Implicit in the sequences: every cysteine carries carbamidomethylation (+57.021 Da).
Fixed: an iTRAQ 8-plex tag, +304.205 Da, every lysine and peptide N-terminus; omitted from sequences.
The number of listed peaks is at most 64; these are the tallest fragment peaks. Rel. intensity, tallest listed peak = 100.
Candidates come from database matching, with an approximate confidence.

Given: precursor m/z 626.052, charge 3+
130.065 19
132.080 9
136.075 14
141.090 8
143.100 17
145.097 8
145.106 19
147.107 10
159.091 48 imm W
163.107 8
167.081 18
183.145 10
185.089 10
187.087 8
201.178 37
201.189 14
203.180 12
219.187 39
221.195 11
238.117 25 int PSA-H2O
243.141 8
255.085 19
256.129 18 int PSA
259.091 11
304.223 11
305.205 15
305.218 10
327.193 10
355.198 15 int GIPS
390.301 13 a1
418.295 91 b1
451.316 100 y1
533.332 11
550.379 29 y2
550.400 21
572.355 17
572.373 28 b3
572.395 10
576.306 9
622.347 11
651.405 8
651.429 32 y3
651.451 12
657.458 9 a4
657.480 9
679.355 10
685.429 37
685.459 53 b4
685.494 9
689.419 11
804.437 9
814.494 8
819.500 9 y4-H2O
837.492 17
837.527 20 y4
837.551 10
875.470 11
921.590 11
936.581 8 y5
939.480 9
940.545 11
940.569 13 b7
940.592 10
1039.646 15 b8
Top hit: LPGIPSAVWTVK (0.99)
Molecular formula: C75[13C]14H146N20[15N]2O21 | Calculated monoisotopic mass: 1875.1443 Da | Share of listed intensity explained: 46% | Backbone bonds with an ion: 8 of 11 | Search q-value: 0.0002 | From protein: Splicing factor 3B subunit (Ahy_A09g041801, A0A445BDU9) | Position in protein: 450-461 | Species: Arachis hypogaea | Measured neutral mass: 1875.134 Da | Residues whose order the peaks leave open: P2-G3, P5-A7

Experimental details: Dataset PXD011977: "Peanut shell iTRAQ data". The sample originates from Arachis hypogaea. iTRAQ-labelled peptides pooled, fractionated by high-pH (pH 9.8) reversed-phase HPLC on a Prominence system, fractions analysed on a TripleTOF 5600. Experimental condition: run type: fraction series; material: shell; extract: high-pH reversed-phase peptide fraction; itraq channels: mixed treatment conditions. Proteolysis was carried out with trypsin. The experiment used TripleTOF 5600 as its mass spectrometer.